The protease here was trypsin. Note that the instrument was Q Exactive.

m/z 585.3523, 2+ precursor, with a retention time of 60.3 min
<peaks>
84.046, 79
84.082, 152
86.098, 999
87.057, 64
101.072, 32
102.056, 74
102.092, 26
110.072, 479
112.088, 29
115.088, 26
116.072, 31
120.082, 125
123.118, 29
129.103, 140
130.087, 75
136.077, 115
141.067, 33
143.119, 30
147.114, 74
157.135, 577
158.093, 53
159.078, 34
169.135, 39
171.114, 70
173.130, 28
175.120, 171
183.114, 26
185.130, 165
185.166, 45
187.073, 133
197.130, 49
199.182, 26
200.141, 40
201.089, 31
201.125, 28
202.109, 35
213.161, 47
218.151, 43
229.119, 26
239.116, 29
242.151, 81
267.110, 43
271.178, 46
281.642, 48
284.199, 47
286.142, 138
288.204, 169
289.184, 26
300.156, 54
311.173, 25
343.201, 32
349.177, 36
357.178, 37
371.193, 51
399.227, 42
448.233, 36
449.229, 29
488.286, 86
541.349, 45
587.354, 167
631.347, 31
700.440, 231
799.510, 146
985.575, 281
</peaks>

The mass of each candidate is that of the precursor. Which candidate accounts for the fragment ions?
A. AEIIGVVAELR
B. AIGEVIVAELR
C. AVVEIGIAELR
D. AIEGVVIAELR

Answer: B
The b and y ion matches total 5 for A, 10 for B, 5 for C and 8 for D.

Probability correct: 99%
Interpreted peaks: 84.046 [imm. E-H2O], 86.098 [imm. L/I], 102.056 [imm. E], 112.088 [imm. R-NH3], 143.119 [internal IG-CO], 157.135 [a2], 158.093 [y1-NH3], 159.078 [internal GE-CO], 171.114 [internal IG], 175.120 [y1], 185.130 [b2], 185.166 [internal VI-CO], 187.073 [internal GE], 201.089 [internal AE], 201.125 [internal EV-CO], 213.161 [internal VI], 229.119 [internal EV], 242.151 [b3], 271.178 [y2-NH3], 284.199 [internal IVA], 286.142 [internal GEV], 288.204 [y2], 300.156 [internal IGE], 343.201 [a4], 371.193 [b4], 399.227 [internal IGEV], 488.286 [y4], 587.354 [y5], 700.440 [y6], 799.510 [y7], 985.575 [y9]